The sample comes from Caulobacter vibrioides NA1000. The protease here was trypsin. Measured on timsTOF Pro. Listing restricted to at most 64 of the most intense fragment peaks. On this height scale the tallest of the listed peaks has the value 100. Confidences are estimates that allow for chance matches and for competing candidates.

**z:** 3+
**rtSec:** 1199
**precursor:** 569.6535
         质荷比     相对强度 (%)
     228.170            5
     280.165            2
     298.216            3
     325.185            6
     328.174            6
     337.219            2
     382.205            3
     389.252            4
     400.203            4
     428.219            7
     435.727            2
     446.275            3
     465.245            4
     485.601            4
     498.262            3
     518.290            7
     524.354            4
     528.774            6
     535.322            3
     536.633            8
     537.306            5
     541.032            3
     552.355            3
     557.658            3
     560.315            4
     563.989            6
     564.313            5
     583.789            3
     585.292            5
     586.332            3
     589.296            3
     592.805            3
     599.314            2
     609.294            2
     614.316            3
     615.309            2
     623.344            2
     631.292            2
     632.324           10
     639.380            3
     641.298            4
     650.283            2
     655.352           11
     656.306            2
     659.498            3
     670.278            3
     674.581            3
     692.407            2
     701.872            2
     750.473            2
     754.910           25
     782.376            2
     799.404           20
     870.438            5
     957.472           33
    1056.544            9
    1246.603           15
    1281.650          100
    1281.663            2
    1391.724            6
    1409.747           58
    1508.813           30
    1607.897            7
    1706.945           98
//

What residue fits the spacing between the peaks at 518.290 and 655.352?
The peaks are 137.062 apart, matching histidine (H) with residue mass 137.059.

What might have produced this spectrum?
1. VVVKPQVSAGSHETIR, secure, 99%

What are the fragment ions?
VK internal 228.17 | b3 298.22 | PQV internal 325.19 | y5++ 328.17 | y3 389.25 | y7++ 400.20 | y8++ 435.73 | b9-NH3++ 446.28 | y4 518.29 | y10++ 528.77 | y15+++ 536.63 | precursor-NH3+++ 563.99 | y11-H2O++ 583.79 | b12-H2O++ 586.33 | y11++ 592.81 | y12-H2O++ 632.32 | y5 655.35 | b14-NH3++ 701.87 | b7 750.47 | y14++ 754.91 | y7-NH3 782.38 | y7 799.40 | y8 870.44 | y9 957.47 | y10 1056.54 | y12 1281.65 | y13-H2O 1391.72 | y13 1409.75 | y14 1508.81 | y15 1607.90 | precursor 1706.95